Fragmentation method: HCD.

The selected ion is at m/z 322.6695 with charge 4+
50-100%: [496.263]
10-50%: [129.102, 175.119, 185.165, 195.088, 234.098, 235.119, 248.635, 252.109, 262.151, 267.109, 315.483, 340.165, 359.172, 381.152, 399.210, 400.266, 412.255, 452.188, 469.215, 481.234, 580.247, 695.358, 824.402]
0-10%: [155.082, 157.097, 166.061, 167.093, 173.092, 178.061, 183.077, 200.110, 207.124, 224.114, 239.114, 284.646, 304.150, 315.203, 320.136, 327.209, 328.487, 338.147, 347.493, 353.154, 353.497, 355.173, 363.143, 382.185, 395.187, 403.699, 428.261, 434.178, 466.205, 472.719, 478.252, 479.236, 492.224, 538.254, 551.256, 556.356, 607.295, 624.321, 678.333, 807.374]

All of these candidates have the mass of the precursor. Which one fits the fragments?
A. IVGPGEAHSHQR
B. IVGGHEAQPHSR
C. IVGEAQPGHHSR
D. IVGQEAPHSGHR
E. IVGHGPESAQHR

It's B: IVGGHEAQPHSR. Matched b and y ions by option: 4 for A, 13 for B, 8 for C, 5 for D and 6 for E.

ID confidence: 99%
Fragment matches: {"y1": 175.119, "y2": 262.151, "y3": 399.210, "y3^2": 200.110, "y4": 496.263, "y4^2": 248.635, "y5": 624.321, "y6": 695.358, "y7": 824.402, "y8^2": 481.234, "y9^3": 340.165, "y10^2": 538.254, "y10^3": 359.172, "y3-NH3": 382.185, "y4-H2O": 478.252, "y4-NH3": 479.236, "y5-NH3": 607.295, "y5-NH3^2": 304.150, "y6-NH3": 678.333, "y7-NH3": 807.374, "y7-H2O^2": 403.699, "y8-NH3^2": 472.719, "a2": 185.165, "internal-VG-CO": 129.102, "internal-VG": 157.097, "internal-GH-CO": 167.093, "internal-GH": 195.088, "internal-PH-CO": 207.124, "internal-PH": 235.119, "internal-HE-CO": 239.114, "internal-GGH": 252.109, "internal-HE": 267.109, "internal-HEA-H2O": 320.136, "internal-HEA": 338.147, "internal-GGHE": 381.152, "internal-HEAQ": 466.205}